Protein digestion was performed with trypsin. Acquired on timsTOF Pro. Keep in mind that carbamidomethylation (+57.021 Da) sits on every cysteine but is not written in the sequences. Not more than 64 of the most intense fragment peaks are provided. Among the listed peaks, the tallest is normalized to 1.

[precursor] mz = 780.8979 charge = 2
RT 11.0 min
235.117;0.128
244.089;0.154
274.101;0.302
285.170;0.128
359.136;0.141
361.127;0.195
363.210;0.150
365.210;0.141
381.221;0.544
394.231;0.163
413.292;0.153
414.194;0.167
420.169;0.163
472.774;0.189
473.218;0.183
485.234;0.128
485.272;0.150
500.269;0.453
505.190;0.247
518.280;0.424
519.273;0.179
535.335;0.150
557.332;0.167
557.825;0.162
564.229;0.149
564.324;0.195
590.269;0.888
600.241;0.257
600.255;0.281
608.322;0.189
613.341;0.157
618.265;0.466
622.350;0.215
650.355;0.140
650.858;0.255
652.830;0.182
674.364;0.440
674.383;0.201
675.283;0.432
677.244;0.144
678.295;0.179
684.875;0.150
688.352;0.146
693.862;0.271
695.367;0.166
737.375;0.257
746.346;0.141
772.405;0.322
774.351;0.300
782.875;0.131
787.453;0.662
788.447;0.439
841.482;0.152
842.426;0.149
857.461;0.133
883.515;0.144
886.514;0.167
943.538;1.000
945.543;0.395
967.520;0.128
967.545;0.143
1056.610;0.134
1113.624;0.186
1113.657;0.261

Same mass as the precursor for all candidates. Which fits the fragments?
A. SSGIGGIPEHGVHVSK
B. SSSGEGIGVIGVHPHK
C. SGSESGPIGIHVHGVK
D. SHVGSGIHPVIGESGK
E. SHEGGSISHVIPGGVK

Option B.

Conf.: almost certain, 99%
Marked peaks: 943.538 -> y9 | 590.269 -> a7 | 787.453 -> y7 | 381.221 -> y3 | 618.265 -> b7 | 500.269 -> y4-H2O | 675.283 -> b8 | 518.280 -> y4 | 772.405 -> precursor-NH3++ | 274.101 -> int(SGE) | 774.351 -> b9 | 600.255 -> b7-H2O | 693.862 -> y14++ | 1113.657 -> y11 | 737.375 -> y15++ | 505.190 -> b6 | 674.383 -> y6 | 557.332 -> y11++ | 886.514 -> y8 | 613.341 -> y12-NH3++ | 244.089 -> b3-H2O | 363.210 -> y3-H2O | 684.875 -> y14-H2O++ | 650.355 -> y13++ | 1056.610 -> y10